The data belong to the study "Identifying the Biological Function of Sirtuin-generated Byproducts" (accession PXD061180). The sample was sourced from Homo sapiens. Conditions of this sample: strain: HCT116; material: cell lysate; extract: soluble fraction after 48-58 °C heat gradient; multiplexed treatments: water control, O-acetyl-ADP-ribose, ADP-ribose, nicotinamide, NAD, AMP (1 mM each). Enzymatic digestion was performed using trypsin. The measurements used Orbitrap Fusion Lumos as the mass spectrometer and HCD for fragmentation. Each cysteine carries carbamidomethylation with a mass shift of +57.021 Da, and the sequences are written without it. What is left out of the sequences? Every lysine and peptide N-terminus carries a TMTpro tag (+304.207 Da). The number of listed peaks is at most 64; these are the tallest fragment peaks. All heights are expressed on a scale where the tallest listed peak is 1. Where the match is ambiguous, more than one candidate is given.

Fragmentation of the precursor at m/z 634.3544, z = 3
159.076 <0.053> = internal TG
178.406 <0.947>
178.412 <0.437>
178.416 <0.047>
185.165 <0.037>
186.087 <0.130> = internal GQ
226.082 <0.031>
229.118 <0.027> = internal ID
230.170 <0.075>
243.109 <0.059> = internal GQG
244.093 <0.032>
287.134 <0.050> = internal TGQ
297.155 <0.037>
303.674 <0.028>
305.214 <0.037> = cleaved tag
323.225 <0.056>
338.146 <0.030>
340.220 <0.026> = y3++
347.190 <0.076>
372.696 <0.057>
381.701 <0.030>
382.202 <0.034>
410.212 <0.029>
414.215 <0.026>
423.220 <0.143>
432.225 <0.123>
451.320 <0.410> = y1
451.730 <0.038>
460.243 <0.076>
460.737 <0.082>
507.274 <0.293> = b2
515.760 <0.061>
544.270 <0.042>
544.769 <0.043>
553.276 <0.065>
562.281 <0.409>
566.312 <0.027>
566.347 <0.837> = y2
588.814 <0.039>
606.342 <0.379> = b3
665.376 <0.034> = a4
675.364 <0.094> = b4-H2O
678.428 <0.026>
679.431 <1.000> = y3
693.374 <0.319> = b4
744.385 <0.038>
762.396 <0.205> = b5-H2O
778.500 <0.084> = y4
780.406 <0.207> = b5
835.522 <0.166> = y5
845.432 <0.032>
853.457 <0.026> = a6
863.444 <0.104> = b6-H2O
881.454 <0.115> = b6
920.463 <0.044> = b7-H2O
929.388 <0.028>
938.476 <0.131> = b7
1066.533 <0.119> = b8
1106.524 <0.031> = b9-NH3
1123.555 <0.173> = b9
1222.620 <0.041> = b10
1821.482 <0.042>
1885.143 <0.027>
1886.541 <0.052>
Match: SDVSSTGQGVIDK
Estimated probability: 99%
Modified residues: only the fixed ones
Chemical formula: C68[13C]14H139N17[15N]4O29
Monoisotopic mass: 1900.0399 Da
Error: +0.8 ppm
Intensity explained: 60%
Bond coverage: 11 of 12
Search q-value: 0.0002
From protein: Nuclear receptor coactivator 2 (NCOA2, Q15596)
Species: Homo sapiens
Precursor neutral mass: 1900.041 Da
Order not fixed by the main ion series: S1-D2